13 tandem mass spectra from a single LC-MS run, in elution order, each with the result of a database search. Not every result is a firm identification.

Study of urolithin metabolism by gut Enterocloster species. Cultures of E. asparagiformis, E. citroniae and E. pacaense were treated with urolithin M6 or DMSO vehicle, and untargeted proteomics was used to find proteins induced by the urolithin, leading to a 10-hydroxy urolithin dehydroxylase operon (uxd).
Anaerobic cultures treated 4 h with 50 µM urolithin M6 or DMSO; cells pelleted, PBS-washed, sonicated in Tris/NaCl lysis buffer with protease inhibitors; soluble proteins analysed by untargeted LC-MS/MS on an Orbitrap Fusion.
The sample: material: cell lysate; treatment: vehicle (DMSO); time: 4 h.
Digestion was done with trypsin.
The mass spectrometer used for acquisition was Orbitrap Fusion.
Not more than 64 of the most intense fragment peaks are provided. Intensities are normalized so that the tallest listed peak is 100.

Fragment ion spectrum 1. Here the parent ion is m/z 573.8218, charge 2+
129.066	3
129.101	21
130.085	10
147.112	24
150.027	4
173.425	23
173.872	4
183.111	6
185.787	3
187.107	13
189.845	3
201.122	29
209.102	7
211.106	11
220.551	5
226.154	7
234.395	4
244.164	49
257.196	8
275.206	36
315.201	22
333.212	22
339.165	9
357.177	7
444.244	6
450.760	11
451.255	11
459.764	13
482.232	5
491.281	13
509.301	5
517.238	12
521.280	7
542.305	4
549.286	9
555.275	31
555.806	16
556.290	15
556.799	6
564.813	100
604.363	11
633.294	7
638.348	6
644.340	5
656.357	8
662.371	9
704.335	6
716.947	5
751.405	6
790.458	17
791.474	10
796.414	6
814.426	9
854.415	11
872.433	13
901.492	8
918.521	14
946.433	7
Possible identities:
1) EVQK[+58.0055]LTDKK (more likely than not, 70%)
2) other (less likely, 30%)
Neutral mass: 1145.629 Da
Fragment matches:
129.101,y1-18
130.085,y1-17
147.112,y1
201.122,a2
211.106,b2-18
257.196,y2-18
275.206,y2
339.165,b3-18
357.177,b3
450.760,y7-18^2
451.255,y7-17^2
459.764,y7^2
491.281,y4
509.301,y8^2
564.813,parent-18^2
604.363,y5
638.348,b5-18
656.357,b5
790.458,y6
854.415,b7-18
872.433,b7
901.492,y7-17
918.521,y7

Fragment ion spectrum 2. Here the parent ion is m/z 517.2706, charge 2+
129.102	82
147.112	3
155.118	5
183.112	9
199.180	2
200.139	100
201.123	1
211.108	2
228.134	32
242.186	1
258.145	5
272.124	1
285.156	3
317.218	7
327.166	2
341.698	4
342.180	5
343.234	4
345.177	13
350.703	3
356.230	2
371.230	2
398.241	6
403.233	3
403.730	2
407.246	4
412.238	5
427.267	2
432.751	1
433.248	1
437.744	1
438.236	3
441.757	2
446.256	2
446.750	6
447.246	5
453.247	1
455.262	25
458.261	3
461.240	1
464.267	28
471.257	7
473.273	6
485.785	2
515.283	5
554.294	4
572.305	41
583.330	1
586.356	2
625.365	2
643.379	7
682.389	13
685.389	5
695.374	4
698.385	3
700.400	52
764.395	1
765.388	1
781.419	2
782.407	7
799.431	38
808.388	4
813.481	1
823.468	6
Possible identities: none found
Neutral mass: 1032.527 Da

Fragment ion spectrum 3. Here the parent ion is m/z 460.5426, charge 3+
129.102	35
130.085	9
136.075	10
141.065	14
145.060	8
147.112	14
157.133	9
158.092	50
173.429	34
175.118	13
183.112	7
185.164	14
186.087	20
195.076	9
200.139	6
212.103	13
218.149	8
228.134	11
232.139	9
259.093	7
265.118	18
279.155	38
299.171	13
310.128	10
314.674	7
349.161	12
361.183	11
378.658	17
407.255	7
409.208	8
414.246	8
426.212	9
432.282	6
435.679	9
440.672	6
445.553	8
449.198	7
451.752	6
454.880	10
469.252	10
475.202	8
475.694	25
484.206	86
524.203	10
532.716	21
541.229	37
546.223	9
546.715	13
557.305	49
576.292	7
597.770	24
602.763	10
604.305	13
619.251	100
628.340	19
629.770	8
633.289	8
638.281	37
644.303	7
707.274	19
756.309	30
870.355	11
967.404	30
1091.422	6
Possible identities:
1) NALNPNHPC[+58.0055]ERG (highly likely, 90%)
Neutral mass: 1378.606 Da
Fragment matches:
158.092,a2
186.087,b2
200.139,internal LN-28
212.103,internal NP
228.134,internal LN
232.139,y2
299.171,b3
310.128,y5^2
349.161,internal PNH
361.183,y3
378.658,y6^2
435.679,y7^2
475.202,y8-18^2
475.694,y8-17^2
484.206,y8^2
532.716,y9-17^2
541.229,y9^2
597.770,y10^2
619.251,y5
633.289,y11^2
756.309,y6
870.355,y7
967.404,y8

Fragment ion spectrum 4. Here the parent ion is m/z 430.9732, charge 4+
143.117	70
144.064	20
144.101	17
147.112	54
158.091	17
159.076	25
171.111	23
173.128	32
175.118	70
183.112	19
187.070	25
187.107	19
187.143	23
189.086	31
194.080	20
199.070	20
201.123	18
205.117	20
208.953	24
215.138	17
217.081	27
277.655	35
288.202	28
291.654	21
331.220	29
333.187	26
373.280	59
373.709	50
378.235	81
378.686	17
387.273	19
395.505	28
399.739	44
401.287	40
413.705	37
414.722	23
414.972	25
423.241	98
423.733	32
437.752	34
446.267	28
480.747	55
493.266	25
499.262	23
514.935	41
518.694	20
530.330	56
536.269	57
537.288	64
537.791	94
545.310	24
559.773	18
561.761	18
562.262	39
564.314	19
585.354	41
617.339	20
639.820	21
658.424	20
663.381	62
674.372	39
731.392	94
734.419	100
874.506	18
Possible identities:
1) LGRDGM[+15.9949]AETDKEILR at M+1 (almost certain, 99%)
Calculated monoisotopic mass: 1718.8621 Da | Neutral mass: 1719.864 Da (M+1 peak) | Residues the ladder does not order: R3-D4, A7-E8, T9-D10
Fragment matches:
143.117,a2
158.091,y1-17
171.111,b2
175.118,y1
288.202,y2
401.287,y3
414.722,parent-64^4
414.972,parent-64^4+i
437.752,y7^2
493.266,y8-18^2
499.262,b5
530.330,y4
536.269,y14^3
537.791,y9^2
639.820,y11^2
658.424,y5
874.506,y7

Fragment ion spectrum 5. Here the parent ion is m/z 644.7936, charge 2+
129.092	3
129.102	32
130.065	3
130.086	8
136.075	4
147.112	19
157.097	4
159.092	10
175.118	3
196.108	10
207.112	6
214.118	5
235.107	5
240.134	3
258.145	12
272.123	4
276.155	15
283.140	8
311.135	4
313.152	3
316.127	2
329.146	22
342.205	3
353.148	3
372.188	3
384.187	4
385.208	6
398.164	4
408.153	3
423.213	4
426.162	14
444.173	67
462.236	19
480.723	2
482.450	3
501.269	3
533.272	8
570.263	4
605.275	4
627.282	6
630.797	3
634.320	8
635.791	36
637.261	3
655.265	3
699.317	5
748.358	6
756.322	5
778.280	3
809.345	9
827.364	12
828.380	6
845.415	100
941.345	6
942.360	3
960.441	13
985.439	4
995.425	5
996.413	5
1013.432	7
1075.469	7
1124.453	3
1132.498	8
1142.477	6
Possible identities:
1) [+27.9949]-KGDDPNTAWEK (highly likely, 90%)
Calculated monoisotopic mass: 1287.5731 Da | Neutral mass: 1287.573 Da | Residues the ladder does not order: none
Fragment matches:
129.102,a1
130.086,y1-17
147.112,y1
157.097,b1
159.092,imm. W
196.108,b2-18
214.118,b2
258.145,y2-18
276.155,y2
311.135,b3-18
313.152,internal PNT
316.127,internal WE
329.146,b3
384.187,internal PNTA
423.213,y7^2
426.162,b4-18
444.173,b4
462.236,y3
480.723,y8^2
533.272,y4
570.263,internal PNTAW
634.320,y5
635.791,parent-18^2
637.261,b6-18
655.265,b6
748.358,y6
756.322,b7
809.345,b8-18
828.380,y7-17
845.415,y7
960.441,y8
985.439,a9
995.425,b9-18
996.413,b9-17
1013.432,b9
1075.469,y9
1124.453,b10-18
1132.498,y10
1142.477,b10

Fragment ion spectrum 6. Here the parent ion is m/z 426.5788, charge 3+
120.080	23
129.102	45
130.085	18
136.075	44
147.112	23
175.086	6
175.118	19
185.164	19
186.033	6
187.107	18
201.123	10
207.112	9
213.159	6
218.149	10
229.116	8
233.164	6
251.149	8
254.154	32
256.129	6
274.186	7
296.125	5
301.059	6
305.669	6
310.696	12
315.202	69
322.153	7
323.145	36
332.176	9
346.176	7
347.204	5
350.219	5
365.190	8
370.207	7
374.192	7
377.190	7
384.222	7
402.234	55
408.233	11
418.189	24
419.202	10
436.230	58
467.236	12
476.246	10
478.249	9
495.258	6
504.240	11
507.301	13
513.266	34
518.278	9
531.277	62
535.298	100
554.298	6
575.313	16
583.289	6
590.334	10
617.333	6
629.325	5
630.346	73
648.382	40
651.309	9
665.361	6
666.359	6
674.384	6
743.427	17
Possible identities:
1) ANHLVIVESPAK (almost certain, 99%)
Calculated monoisotopic mass: 1276.7139 Da | Neutral mass: 1276.715 Da | Specificity: one end was not made by the enzyme | Residues the ladder does not order: A1-H3
Fragment matches:
129.102,y1-18
130.085,y1-17
147.112,y1
185.164,internal LV-28
201.123,y2-17
213.159,internal LV
218.149,y2
229.116,internal VE
251.149,internal HL
256.129,internal SPA
315.202,y3
323.145,b3
350.219,internal HLV
365.190,internal NHL
384.222,y4-18
402.234,y4
408.233,a4
419.202,b4-17
436.230,b4
507.301,a5
513.266,y5-18
531.277,y5
535.298,b5
630.346,y6
648.382,b6
743.427,y7

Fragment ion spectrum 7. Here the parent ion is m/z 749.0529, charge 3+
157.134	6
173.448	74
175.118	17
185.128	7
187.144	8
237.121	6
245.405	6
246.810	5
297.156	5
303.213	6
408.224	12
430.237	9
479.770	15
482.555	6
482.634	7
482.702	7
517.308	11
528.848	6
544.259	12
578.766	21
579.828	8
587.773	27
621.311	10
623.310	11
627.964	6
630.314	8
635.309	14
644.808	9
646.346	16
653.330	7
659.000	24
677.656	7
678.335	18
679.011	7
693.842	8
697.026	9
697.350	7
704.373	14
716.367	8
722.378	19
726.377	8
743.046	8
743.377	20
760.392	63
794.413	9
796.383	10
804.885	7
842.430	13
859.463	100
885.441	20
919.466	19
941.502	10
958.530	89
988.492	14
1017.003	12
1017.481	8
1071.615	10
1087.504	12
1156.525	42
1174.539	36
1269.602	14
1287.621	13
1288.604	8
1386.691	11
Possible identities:
1) RLGFSFVDVDIVIQEKEGR, carrying a potassium ion in place of a proton (+37.956 Da) at an undetermined site (about even, 40%)
2) other (about even, 60%)
Neutral mass: 2244.137 Da
Fragment matches:
175.118,y1
430.237,y7^2
479.770,y8^2
578.766,b10-18^2
587.773,b10^2
635.309,b11-18^2
693.842,b12^2
743.046,parent-18^3
743.377,parent-17^3
760.392,y13-18^2
842.430,y7-17
859.463,y7
941.502,y8-17
958.530,y8
988.492,y17^2
1071.615,y9
1156.525,b10-18
1174.539,b10
1269.602,b11-18
1287.621,b11
1386.691,b12

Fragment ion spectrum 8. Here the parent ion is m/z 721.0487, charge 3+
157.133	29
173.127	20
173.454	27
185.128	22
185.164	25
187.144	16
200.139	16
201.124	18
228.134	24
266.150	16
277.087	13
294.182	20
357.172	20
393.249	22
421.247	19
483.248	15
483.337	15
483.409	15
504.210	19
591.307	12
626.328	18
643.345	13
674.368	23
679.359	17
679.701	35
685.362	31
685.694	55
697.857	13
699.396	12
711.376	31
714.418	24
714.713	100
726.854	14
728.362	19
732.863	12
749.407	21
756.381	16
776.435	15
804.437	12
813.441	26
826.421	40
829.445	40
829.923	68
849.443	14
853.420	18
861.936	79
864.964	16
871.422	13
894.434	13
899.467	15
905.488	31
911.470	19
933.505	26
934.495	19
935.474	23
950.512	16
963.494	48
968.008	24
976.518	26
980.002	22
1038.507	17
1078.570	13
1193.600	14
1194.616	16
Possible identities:
1) QPLVATETTDKFDVQVNVR at M+1 (highly likely, 90%)
Calculated monoisotopic mass: 2159.1222 Da | Neutral mass: 2160.124 Da (M+1 peak) | Residues the ladder does not order: Q1-P2, T6-E7, T8-K11, V14-R19
Fragment matches:
421.247,b4-17
711.376,y12^2
714.418,y6
714.713,parent-18^3
826.421,y14^2
829.445,y7
853.420,y15-17^2
861.936,y15^2
911.470,y16^2
935.474,b17-17^2
968.008,y17^2
976.518,y8
1038.507,b10-18

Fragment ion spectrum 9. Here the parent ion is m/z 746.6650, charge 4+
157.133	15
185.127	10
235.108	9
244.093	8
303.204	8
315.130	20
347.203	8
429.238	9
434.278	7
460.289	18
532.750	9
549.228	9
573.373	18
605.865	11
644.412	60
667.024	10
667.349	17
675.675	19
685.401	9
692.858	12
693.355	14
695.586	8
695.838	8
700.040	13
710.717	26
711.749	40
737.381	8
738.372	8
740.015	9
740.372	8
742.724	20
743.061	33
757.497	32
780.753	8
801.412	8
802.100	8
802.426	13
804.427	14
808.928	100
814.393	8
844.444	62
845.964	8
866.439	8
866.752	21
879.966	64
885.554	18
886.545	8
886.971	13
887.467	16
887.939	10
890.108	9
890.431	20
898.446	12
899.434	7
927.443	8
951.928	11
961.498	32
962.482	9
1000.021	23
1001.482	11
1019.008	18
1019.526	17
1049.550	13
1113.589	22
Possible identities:
1) KAQIIAEYGRKPGDTGSPEVQIAILTAR at M+1 (highly likely, 90%)
Calculated monoisotopic mass: 2981.6298 Da | Neutral mass: 2982.631 Da (M+1 peak) | Residues the ladder does not order: K1-S17, P18-E19, T26-R28
Fragment matches:
347.203,y3
434.278,y8-18^2
460.289,y4
573.373,y5
605.865,y11^2
644.412,y6
700.040,b20^3
742.724,b21^3
743.061,b21^3+i
757.497,y7
885.554,y8
886.971,b17^2
887.467,b17^2+i
1000.021,b19^2
1049.550,b20^2
1113.589,b21^2

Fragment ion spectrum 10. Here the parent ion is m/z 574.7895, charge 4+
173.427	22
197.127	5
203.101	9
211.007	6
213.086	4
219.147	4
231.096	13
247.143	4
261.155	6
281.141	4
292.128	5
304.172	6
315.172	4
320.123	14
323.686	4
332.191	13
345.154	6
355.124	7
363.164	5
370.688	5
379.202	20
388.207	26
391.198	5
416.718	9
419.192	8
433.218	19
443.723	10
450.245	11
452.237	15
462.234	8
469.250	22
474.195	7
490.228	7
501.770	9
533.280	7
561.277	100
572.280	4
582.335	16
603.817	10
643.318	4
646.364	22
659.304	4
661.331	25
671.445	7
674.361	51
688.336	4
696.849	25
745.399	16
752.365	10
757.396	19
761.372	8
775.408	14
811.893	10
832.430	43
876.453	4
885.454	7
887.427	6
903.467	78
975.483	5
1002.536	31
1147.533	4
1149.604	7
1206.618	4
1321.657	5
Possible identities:
1) RFEQITEAN[+0.9840]GFVASYIHAGGK (almost certain, 99%)
Calculated monoisotopic mass: 2295.1284 Da | Neutral mass: 2295.129 Da | Residues the ladder does not order: R1-F2, G19-K21
Fragment matches:
203.101,internal TE-28
213.086,internal TE-18
219.147,internal FV-28
231.096,internal TE
247.143,internal FV
261.155,y3
281.141,b4^2
304.172,b2
320.123,internal N[+0.9840]GF
332.191,y4
379.202,b6-18^2
388.207,b6^2
416.718,y8^2
419.192,internal N[+0.9840]GFV
433.218,b3
443.723,b7-18^2
452.237,y9^2
469.250,y5
501.770,y10^2
533.280,a4
561.277,b4
582.335,y6
603.817,y12^2
646.364,a5
661.331,y13^2
674.361,b5
688.336,b12-18^2
696.849,y14^2
745.399,y7
752.365,y15-18^2
757.396,b6-18
761.372,y15^2
775.408,b6
811.893,y16^2
832.430,y8
885.454,y9-18
887.427,b7-17
903.467,y9
975.483,b8
1002.536,y10
1147.533,b10
1149.604,y11
1206.618,y12
1321.657,y13

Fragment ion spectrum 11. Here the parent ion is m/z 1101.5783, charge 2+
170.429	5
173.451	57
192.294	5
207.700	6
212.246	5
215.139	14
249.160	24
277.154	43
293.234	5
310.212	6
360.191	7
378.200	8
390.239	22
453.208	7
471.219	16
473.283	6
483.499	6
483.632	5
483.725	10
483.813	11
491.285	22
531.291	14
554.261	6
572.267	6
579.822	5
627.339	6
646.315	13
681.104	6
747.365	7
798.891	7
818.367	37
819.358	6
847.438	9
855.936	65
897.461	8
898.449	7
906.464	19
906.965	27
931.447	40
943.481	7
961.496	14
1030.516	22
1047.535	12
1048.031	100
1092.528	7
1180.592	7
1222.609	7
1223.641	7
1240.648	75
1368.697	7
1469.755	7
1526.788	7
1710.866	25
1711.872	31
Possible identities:
1) LYITPSGTQPIVLGDDGQQAK at M+1 (almost certain, 99%)
Calculated monoisotopic mass: 2200.1376 Da | Neutral mass: 2201.142 Da (M+1 peak) | Residues the ladder does not order: L1-Y2, P5-S6, P10-I11, G14-D15, G17-K21
Fragment matches:
215.139,internal IT
249.160,a2
277.154,b2
310.212,internal PIV
360.191,internal YIT-18
378.200,internal YIT
390.239,b3
471.219,internal PSGTQ
473.283,b4-18
491.285,b4
531.291,y5
646.315,y6
798.891,y16-17^2
818.367,y8
855.936,y17^2
897.461,y18-18^2
906.464,y18^2
906.965,y18^2+i
931.447,y9
943.481,b9-18
961.496,b9
1030.516,y10
1223.641,y12-17
1240.648,y12
1368.697,y13
1469.755,y14
1526.788,y15
1710.866,y17
1711.872,y17+i

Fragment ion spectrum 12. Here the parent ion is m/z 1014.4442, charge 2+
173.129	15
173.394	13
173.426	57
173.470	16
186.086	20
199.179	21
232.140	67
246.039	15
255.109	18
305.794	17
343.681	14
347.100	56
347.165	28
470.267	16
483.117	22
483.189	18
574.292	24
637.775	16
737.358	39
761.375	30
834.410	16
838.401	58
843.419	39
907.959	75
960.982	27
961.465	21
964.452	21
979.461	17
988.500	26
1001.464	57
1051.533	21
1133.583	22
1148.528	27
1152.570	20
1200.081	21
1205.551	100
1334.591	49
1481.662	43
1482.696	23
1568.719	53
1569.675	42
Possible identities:
1) ANC[+58.0055]ISFEGFYTYGGLN[+0.9840]GR (highly likely, 90%)
Neutral mass: 2026.874 Da
Fragment matches:
186.086,b2
232.140,y2
347.100,b3
347.165,y3
574.292,y6
737.358,y7
838.401,y8
1001.464,y9
1148.528,y10
1205.551,y11
1334.591,y12
1481.662,y13

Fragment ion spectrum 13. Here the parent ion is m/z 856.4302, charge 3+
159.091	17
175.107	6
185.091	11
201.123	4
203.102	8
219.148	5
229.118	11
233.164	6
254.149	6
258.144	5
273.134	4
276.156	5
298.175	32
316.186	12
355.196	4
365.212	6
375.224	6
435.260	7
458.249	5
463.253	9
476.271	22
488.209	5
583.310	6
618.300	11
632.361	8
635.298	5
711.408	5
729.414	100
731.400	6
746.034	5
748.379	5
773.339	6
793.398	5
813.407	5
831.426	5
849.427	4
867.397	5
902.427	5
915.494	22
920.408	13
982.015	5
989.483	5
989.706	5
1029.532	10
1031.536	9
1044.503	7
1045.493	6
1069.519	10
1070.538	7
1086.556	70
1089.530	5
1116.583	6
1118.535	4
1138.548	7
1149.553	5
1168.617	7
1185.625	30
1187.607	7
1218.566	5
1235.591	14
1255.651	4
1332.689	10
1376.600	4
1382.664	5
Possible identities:
1) TTLFN[+0.9840]GLTGSNQFVGNWPGVTVEK (highly likely, 95%)
Calculated monoisotopic mass: 2566.2704 Da | Neutral mass: 2566.269 Da | Residues the ladder does not order: N5-G6, S10-Q12, G19-V20, E23-K24
Fragment matches:
159.091,imm. W
175.107,a2
185.091,b2-18
201.123,internal VT
203.102,b2
229.118,internal VE
254.149,internal PGV
258.144,y2-18
276.156,y2
298.175,b3-18
316.186,b3
355.196,internal PGVT
365.212,y7^2
375.224,y3
435.260,a4
458.249,y8^2
463.253,b4
476.271,y4
583.310,internal PGVTVE
632.361,y6
635.298,b6
711.408,y7-18
729.414,y7
748.379,b7
831.426,y15^2
849.427,b8
915.494,y8
1029.532,y9
1044.503,y20-17^2
1069.519,y10-17
1086.556,y10
1089.530,b11-18
1168.617,y11-17
1185.625,y11
1218.566,b12-17
1235.591,b12
1332.689,y12
1382.664,b13